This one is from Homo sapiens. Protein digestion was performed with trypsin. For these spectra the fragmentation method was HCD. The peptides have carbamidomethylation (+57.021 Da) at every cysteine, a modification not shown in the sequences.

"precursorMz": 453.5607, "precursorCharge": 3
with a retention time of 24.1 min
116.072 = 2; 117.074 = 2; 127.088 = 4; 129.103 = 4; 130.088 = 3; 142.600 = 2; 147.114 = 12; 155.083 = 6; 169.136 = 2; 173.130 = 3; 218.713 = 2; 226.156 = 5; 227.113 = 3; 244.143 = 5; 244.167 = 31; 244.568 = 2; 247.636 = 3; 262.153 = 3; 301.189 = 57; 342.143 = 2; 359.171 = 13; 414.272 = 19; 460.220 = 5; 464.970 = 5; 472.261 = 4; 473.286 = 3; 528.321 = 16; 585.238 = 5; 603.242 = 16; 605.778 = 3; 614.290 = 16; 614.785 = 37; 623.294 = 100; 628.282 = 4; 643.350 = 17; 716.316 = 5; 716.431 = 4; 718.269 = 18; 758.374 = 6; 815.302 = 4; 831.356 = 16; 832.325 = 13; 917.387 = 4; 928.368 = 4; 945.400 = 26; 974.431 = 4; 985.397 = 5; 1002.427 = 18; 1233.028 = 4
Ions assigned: y11 2+ at 623.294; y3 at 301.189; y11-NH3 2+ at 614.785; y2 at 244.167; b8 at 945.400; y4 at 414.272; y6 at 643.350; y5 at 528.321; b7 at 831.356; y11-H2O 2+ at 614.290; internal SRD at 359.171; y1 at 147.114; y7 at 758.374; internal GP at 155.083; b6 at 716.316; y2-H2O at 226.156; internal SR at 244.143; b4 at 472.261; internal GP-CO at 127.088; y1-H2O at 129.103; b8-NH3 at 928.368; y1-NH3 at 130.088; a2 at 173.130
Peptide: LSRDEDDNLGPK (almost certain, 99%)
Modifications: none
Theoretical neutral mass: 1357.6474 Da
Precursor error: +9.5 ppm
Share of listed intensity explained: 75%